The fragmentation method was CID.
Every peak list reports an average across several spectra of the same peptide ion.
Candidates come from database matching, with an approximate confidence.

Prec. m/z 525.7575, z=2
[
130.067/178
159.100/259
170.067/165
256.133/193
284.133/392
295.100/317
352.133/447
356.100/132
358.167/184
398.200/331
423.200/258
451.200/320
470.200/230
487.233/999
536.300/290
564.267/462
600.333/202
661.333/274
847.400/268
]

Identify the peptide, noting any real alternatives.
MYGVLPWNA
Confidence in the match: almost certain, 99%
Next best: none

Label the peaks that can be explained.
487.233 (y4), 600.333 (y5), 295.100 (b2), 352.133 (b3), 451.200 (b4), 564.267 (b5), 661.333 (b6), 847.400 (b7), 470.200 (y4-NH3), 423.200 (a4), 284.133 (internal PW)

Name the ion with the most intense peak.
The peak at m/z 487.233 is y4: the last 4 residues (PWNA), charge 1+.

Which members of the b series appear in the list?
b2, b3, b4, b5, b6 and b7.

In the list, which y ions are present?
y4 and y5.

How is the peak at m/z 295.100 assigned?
The peak at m/z 295.100 is the ion b2, which here means the first 2 residues (MY), charge 1+.